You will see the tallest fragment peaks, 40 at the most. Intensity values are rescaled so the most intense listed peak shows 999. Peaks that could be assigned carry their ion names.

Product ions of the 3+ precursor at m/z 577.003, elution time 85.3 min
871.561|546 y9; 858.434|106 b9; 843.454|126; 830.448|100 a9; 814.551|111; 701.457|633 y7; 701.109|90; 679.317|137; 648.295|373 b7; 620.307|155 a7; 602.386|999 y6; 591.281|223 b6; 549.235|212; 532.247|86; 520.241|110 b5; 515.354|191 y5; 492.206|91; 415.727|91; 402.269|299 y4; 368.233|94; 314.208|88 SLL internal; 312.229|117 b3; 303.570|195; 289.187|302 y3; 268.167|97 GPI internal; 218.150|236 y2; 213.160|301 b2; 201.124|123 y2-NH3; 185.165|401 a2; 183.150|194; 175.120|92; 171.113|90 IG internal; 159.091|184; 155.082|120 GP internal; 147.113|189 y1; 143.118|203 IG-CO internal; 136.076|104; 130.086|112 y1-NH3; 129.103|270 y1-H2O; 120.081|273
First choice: VLVC[Trioxidation]GAGPIGLVSLLAAK (85%) or none of these (15%)
Share of listed intensity explained: 75%; Bonds covered: 13 of 17; Residues whose order the peaks leave open: V1-L2, C4-G5, P8-I9, G10-L11

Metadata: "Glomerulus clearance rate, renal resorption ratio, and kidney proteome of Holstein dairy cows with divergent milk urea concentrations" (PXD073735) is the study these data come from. Source species: Bos taurus. Recorded for this sample: strain: German Holstein; material: kidney cortex and medulla; medium: total mixed ration, 15% crude protein. Digested with trypsin. Analysis was carried out on Q Exactive HF.